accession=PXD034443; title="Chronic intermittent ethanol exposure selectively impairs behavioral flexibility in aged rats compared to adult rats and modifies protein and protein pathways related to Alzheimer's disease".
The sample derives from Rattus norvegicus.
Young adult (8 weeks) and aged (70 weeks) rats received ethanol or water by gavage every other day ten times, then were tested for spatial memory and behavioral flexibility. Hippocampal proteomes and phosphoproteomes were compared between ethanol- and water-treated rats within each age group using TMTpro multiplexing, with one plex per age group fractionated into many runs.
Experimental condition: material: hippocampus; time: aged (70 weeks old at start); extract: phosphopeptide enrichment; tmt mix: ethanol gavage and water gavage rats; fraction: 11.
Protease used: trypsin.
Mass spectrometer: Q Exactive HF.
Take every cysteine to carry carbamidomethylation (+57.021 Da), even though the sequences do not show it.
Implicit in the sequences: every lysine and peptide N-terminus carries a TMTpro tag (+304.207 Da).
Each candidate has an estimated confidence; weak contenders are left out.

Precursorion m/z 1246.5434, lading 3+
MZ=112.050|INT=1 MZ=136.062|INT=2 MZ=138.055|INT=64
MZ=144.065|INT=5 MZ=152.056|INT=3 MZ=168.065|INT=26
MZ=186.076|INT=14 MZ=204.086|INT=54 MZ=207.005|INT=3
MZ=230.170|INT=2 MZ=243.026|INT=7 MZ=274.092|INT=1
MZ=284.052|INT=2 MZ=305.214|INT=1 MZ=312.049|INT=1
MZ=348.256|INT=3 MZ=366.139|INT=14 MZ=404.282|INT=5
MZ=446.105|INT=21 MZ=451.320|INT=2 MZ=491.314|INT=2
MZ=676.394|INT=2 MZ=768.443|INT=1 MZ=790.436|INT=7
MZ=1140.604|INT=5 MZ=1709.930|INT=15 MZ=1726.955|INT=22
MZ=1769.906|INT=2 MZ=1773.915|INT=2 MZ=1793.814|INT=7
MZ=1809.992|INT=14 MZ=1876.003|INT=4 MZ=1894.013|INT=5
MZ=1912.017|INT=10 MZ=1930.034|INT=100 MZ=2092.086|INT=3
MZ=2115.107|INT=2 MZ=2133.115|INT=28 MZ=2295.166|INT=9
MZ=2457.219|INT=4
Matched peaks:
- 451.320: y_1 +K
- 404.282: b_1 +V
- 491.314: b_2 +S
- 676.394: b_4 +GQ
- 790.436: b_5 +N
- 138.055: ox HexNAc fragment
- 144.065: ox HexNAc fragment
- 168.065: ox HexNAc-2H2O
- 186.076: ox HexNAc-H2O
- 204.086: ox HexNAc
- 366.139: ox HexHexNAc
- 1726.955: Y0
- 1930.034: Y1
- 2133.115: Y2
- 2295.166: Y3
- 2457.219: Y4
- 305.214: tag ion
Match: VSGQNPTSSNK plus an N-glycan near 2011 Da; its composition is open
Confidence: 90%